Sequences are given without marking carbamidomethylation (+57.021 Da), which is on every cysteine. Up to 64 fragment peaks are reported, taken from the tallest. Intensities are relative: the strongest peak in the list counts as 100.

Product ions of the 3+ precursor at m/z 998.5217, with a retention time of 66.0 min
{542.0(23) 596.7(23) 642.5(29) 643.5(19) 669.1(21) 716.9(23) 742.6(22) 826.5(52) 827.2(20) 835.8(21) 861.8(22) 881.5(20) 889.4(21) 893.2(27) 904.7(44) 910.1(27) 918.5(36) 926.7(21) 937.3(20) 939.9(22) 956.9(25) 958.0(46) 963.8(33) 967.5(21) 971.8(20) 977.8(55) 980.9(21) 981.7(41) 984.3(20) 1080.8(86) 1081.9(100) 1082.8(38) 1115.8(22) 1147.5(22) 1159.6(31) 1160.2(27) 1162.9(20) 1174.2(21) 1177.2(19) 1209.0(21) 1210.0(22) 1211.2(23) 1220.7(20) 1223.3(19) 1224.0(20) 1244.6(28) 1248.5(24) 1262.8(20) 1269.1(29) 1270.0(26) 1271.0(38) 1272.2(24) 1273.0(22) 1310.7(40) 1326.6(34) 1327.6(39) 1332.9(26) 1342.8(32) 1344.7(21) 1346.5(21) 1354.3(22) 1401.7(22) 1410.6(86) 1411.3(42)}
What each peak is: 742.6 y6+; 1081.9 y9+ +PQN; 826.5 y14++; 861.8 y15++ +A; 918.5 y16++ +L; 984.3 y17++ +M; 1162.9 y21++; 1326.6 y24++ +LSQ; 1342.8 b13+; 893.2 b17++; 956.9 b18++ +Q; 1410.6 b26++; 1344.7 b25-H2O++; 1082.8 y9+ isotope
Peptide call: NNILSQASQAMLAQAN(deam)QQPQNVLQ(deam)LLR, probability 10%; else NNILSQASQAMLAQANQ(deam)QPQNVLQ(deam)LLR, probability 10%; else NNILSQASQAMLAQ(deam)ANQQPQNVLQ(deam)LLR, probability 5%; else NNILSQASQAMLAQAN(deam)QQPQN(deam)VLQLLR, probability 5%

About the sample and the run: The sample comes from Bacillus subtilis subsp. subtilis str. 168. Sample conditions: strain: 168 trp+; material: cells (intracellular proteins); extract: Lys-C digest; method: LTQ Orbitrap Elite, CID. Fragmentation was carried out by CID. Low-resolution MS/MS; allow 0.5 m/z on fragment masses.